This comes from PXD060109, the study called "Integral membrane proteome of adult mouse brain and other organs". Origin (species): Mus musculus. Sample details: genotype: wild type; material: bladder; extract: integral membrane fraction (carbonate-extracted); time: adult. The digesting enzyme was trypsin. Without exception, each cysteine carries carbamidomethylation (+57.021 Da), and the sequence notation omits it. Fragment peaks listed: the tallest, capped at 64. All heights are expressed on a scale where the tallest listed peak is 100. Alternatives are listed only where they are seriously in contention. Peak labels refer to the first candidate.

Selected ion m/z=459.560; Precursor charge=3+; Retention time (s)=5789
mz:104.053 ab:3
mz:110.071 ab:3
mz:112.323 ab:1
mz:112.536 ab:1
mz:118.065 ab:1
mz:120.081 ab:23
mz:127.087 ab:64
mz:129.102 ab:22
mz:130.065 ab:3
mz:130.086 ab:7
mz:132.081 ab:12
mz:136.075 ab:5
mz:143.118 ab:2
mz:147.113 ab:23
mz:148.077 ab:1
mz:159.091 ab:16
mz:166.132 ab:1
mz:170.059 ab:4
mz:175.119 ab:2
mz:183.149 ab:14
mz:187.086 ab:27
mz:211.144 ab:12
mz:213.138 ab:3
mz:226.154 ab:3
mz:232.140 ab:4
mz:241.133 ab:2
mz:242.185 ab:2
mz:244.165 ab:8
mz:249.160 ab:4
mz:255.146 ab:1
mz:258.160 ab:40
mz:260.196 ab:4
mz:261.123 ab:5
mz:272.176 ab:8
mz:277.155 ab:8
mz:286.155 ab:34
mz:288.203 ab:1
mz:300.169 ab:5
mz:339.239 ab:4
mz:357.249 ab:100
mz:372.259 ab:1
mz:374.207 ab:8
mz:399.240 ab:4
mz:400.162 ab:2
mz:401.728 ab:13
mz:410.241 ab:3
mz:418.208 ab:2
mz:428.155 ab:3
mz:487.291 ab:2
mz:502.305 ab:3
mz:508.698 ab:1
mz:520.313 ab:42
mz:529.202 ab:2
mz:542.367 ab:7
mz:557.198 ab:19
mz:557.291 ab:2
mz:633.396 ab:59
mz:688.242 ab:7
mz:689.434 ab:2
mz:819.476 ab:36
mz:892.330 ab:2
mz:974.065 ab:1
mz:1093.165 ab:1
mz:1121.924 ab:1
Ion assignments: {"104.053": "immonium M", "110.071": "immonium H", "120.081": "immonium F", "129.102": "y1-H2O", "130.086": "y1-NH3", "147.113": "y1", "148.077": "a1", "226.154": "y2-H2O", "244.165": "y2", "372.259": "y3", "400.162": "a3", "428.155": "b3", "529.202": "a4", "542.367": "y5", "557.198": "b4", "688.242": "b5", "689.434": "y6", "892.330": "b7"}
Candidate: [Formyl]-FDHEMFGLKPK
Probability: 0.35
Other candidates: -
Precursor neutral mass: 1375.658 Da